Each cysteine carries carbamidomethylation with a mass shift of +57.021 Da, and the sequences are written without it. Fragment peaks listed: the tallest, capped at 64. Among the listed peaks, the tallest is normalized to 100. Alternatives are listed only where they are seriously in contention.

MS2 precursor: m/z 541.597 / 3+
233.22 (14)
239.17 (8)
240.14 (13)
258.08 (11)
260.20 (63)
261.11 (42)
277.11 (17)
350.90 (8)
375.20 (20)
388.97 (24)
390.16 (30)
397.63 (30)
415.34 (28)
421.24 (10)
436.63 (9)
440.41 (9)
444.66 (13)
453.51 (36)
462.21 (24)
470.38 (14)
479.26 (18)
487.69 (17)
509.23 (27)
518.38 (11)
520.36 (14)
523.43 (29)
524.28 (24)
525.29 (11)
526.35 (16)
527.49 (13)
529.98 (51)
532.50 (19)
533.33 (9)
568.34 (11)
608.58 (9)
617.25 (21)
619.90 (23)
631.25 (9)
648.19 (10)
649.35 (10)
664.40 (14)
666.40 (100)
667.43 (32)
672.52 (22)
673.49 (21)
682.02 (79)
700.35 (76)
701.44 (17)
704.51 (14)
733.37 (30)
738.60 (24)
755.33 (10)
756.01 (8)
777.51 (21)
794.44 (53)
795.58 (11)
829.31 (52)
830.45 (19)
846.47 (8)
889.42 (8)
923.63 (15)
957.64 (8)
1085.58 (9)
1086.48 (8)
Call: LFEFYEQQYDIK [0.99]
Mods: none
Monoisotopic mass: 1621.7664 Da
Backbone bonds with an ion: 9 of 11
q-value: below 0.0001
Species: Staphylococcus aureus
Order taken from the database: F4-Y5, I11-K12
Fragment matches:
- 260.20: y2 +IK
- 375.20: y3 +D
- 666.40: y5 +QY
- 794.44: y6 +Q
- 397.63: y6^2
- 462.21: y7^2 +E
- 617.25: y9^2 +FY
- 682.02: y10^2 +E
- 755.33: y11^2 +F
- 390.16: b3 +LFE
- 700.35: b5 +FY
- 350.90: b5^2
- 829.31: b6 +E
- 415.34: b6^2
- 479.26: b7^2 +Q
- 1085.58: b8 +Q
- 470.38: b7-18^2
- 233.22: a2
- 509.23: a4
- 667.43: y5 isotope
- 701.44: b5 isotope
- 795.58: y6 isotope
- 830.45: b6 isotope

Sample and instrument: This one is from Staphylococcus aureus subsp. aureus str. Newman. The digestion used trypsin. Precursors were fragmented using CID. Low-resolution MS/MS; allow 0.5 m/z on fragment masses.